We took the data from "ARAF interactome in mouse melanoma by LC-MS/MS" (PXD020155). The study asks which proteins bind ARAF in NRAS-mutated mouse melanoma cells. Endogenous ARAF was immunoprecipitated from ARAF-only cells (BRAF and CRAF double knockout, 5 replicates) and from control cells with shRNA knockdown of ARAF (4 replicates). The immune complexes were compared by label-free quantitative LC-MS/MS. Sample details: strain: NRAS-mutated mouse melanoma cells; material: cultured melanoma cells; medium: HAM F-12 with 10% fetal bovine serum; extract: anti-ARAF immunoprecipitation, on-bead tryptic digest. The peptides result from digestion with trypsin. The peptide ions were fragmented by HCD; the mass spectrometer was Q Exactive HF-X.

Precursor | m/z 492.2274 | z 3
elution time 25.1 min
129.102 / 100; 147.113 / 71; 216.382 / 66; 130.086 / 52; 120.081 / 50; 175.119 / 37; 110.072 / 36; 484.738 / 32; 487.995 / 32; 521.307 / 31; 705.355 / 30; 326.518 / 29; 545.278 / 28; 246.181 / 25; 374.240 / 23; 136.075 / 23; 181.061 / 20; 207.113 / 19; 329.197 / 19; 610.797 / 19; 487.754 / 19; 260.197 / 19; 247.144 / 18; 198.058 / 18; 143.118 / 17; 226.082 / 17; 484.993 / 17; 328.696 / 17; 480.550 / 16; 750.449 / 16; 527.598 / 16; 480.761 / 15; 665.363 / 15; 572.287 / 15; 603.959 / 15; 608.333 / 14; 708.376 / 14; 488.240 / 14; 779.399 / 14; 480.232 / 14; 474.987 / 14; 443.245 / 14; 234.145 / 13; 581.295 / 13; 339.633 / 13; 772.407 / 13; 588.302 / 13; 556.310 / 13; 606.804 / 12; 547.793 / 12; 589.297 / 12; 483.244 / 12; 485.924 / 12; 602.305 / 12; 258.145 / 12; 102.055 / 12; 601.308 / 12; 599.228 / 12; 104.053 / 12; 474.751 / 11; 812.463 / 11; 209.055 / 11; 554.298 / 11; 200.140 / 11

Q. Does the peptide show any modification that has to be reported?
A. No, nothing to report.

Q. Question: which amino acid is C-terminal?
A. Residue: lysine (K).

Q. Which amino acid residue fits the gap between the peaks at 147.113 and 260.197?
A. The difference is 113.084, which corresponds to leucine or isoleucine (L/I), residue mass 113.084.

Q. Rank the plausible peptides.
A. QNSDHNNGSFNLK 99%

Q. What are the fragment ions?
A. 110.072 immonium H; 120.081 immonium F; 129.102 y1-H2O; 130.086 y1-NH3; 147.113 y1; 226.082 b2-NH3; 260.197 y2; 339.633 b6-H2O^2+; 374.240 y3; 521.307 y4; 599.228 b11-H2O^2+; 608.333 y5; 665.363 y6; 779.399 y7

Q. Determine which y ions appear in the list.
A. y1, y2, y3, y4, y5, y6 and y7.